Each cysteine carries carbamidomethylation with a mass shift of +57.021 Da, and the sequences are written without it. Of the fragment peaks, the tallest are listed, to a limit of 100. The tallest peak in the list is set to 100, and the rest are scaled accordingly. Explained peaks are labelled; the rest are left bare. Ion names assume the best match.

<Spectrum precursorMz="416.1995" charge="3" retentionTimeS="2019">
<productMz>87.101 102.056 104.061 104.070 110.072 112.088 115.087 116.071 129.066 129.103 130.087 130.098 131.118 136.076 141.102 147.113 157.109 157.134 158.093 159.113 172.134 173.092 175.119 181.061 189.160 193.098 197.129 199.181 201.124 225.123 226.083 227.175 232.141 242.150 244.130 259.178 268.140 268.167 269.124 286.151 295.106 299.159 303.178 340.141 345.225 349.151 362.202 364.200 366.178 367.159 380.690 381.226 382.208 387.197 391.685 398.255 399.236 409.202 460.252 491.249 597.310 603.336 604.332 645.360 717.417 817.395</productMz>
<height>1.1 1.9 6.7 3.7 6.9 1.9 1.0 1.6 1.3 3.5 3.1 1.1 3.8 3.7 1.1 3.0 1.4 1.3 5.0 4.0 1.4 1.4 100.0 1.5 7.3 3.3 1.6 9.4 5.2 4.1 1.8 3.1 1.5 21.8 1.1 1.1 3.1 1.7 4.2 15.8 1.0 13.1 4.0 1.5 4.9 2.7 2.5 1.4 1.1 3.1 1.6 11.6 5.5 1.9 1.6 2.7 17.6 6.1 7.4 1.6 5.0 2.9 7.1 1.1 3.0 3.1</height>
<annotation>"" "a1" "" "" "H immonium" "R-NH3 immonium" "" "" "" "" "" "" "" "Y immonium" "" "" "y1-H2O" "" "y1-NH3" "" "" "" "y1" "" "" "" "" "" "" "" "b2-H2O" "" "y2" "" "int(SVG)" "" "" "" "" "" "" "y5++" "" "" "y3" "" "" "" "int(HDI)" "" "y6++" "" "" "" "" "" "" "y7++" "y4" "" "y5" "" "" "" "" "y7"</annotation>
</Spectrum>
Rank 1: ENSVGYHDIGR (prob. 0.99)
Mods: none
Chemical formula: C52H79N17O19
Bond coverage: 7 of 10

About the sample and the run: Organism: Drosophila melanogaster. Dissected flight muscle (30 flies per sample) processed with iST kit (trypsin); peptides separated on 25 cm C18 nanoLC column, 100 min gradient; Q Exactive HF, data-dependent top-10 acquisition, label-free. Enzyme: trypsin. Instrument = Q Exactive HF; fragmentation = HCD.